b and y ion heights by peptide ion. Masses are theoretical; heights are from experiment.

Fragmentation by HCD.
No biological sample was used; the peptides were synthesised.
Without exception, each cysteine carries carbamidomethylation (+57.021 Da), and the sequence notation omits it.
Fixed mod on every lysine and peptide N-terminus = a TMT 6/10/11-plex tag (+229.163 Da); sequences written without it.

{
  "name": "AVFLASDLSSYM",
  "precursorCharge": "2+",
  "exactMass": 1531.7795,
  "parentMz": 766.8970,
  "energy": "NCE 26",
  "moz": [150.058, 313.122, 400.154, 400.276, 487.186, 547.344, 600.270, 660.428, 731.465, 818.497, 933.524, 1046.608, 1133.640, 1220.672],
  "abundance": [1146, 6251, 938, 1041, 834, 1146, 625, 2500, 3230, 1250, 10000, 3957, 1979, 2083],
  "ion": ["y1", "y2", "y3", "b2", "y4", "b3", "y5", "b4", "b5", "b6", "b7", "b8", "b9", "b10"]
}

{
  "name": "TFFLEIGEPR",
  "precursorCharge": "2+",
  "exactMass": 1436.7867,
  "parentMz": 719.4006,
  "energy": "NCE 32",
  "moz": [175.119, 272.172, 331.218, 458.236, 478.286, 554.295, 571.320, 625.355, 700.362, 738.439, 813.446, 867.481, 960.515, 980.565, 1037.587, 1107.583, 1166.630],
  "abundance": [900, 10000, 1400, 400, 900, 100, 2200, 1400, 500, 1500, 700, 3799, 1000, 1200, 1600, 1600, 5298],
  "ion": ["y1", "y2", "b1", "y4", "b2", "y9++", "y5", "b3", "y6", "b4", "y7", "b5", "y8", "b6", "b7", "y9", "b8"]
}

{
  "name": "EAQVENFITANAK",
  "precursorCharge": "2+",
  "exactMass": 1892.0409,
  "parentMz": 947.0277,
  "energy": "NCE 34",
  "moz": [359.213, 376.276, 430.250, 447.313, 558.308, 561.356, 632.393, 657.377, 733.441, 786.419, 846.525, 900.462, 993.593, 1047.531, 1107.636, 1160.615, 1236.679, 1261.663, 1332.700, 1335.747, 1446.743, 1463.806, 1517.780, 1534.843],
  "abundance": [7002, 5898, 5200, 4299, 10000, 4900, 4299, 6099, 7998, 4900, 3799, 4500, 2100, 4399, 2700, 3401, 3201, 1500, 1000, 1801, 1000, 900, 900, 1100],
  "ion": ["b1", "y1", "b2", "y2", "b3", "y3", "y4", "b4", "y5", "b5", "y6", "b6", "y7", "b7", "y8", "b8", "y9", "b9", "b10", "y10", "b11", "y11", "b12", "y12"]
}

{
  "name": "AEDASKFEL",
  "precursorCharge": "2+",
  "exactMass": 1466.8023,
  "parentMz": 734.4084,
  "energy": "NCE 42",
  "moz": [301.207, 430.250, 530.806, 545.277, 604.340, 616.314, 668.861, 703.346, 765.471, 852.503, 923.540, 1038.567, 1167.609],
  "abundance": [2700, 2100, 1700, 10000, 1500, 2700, 1700, 2000, 1000, 1000, 2300, 800, 600],
  "ion": ["b1", "b2", "b6++", "b3", "b7++", "b4", "b8++", "b5", "y4", "y5", "y6", "y7", "y8"]
}

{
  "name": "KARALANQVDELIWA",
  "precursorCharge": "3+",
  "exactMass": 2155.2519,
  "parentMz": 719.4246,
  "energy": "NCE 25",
  "moz": [276.134, 389.218, 656.417, 705.951, 763.464, 827.986, 884.528, 941.070],
  "abundance": [3701, 300, 200, 400, 1100, 3501, 8198, 10000],
  "ion": ["y2", "y3", "b8++", "b9++", "b10++", "b11++", "b12++", "b13++"]
}

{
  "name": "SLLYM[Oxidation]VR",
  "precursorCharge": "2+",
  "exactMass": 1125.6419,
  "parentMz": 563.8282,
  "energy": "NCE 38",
  "moz": [175.119, 274.187, 317.202, 421.223, 430.286, 543.370, 584.286, 697.370, 706.434, 810.454, 853.469, 952.538],
  "abundance": [8599, 1801, 2800, 100, 4299, 10000, 300, 300, 6201, 100, 900, 200],
  "ion": ["y1", "y2", "b1", "y3", "b2", "b3", "y4", "y5", "b4", "y6", "b5", "b6"]
}

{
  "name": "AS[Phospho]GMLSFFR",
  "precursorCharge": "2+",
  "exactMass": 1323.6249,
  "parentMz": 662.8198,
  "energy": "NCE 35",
  "moz": [175.119, 301.207, 322.187, 468.206, 469.256, 525.227, 556.288, 656.268, 669.372, 769.352, 800.412, 856.384, 857.434, 1150.521],
  "abundance": [10000, 4700, 1600, 2200, 1200, 400, 2800, 2600, 2500, 1801, 600, 400, 6899, 500],
  "ion": ["y1", "b1", "y2", "b2", "y3", "b3", "y4", "b4", "y5", "b5", "y6", "b6", "y7", "b8"]
}